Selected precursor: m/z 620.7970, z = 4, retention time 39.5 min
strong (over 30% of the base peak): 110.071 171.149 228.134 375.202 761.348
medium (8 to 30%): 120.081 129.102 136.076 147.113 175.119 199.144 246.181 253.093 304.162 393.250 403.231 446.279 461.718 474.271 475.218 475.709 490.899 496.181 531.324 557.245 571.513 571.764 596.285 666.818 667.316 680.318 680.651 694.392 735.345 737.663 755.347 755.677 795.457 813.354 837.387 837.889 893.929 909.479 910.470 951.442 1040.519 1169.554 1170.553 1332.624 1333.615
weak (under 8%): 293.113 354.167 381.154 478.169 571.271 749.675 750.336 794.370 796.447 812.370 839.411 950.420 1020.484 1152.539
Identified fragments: 110.071 (immonium H) | 120.081 (immonium F) | 136.076 (immonium Y) | 171.149 (a2) | 175.119 (y1) | 199.144 (b2) | 228.134 (int. VAG) | 253.093 (int. N[Deamidated]H) | 293.113 (int. YE) | 304.162 (y2) | 381.154 (int. AGN[Deamidated]H) | 403.231 (y3) | 531.324 (y4) | 596.285 (y14+++) | 666.818 (y10++) | 667.316 (y10++ 13C) | 680.318 (y16+++) | 680.651 (y16+++ 13C) | 694.392 (y5) | 735.345 (y11++) | 737.663 (y18+++) | 761.348 (y19+++) | 794.370 (y20+++) | 837.387 (y13++) | 837.889 (y13++ 13C) | 893.929 (y14++) | 909.479 (y7) | 951.442 (y15++) | 1040.519 (y8) | 1152.539 (y9-NH3) | 1169.554 (y9) | 1170.553 (y9 13C) | 1332.624 (y10)
Candidate: VVAGN[Deamidated]HDIGFHYEMNTYKVER
Match confidence: 0.95
PTMs: deamidation on N5; Calculated monoisotopic mass: 2479.1590 Da; Intensity explained: 64%; Backbone bonds with an ion: 17 of 20; Protein match: Metallophosphoesterase 1 (MPPE1, Q53F39); Neutral mass: 2479.159 Da; Residues the ladder does not order: G4-N5, G9-F10, N15-T16

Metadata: Sample: Homo sapiens. Peptides were generated by digestion with trypsin. For these spectra the fragmentation method was HCD.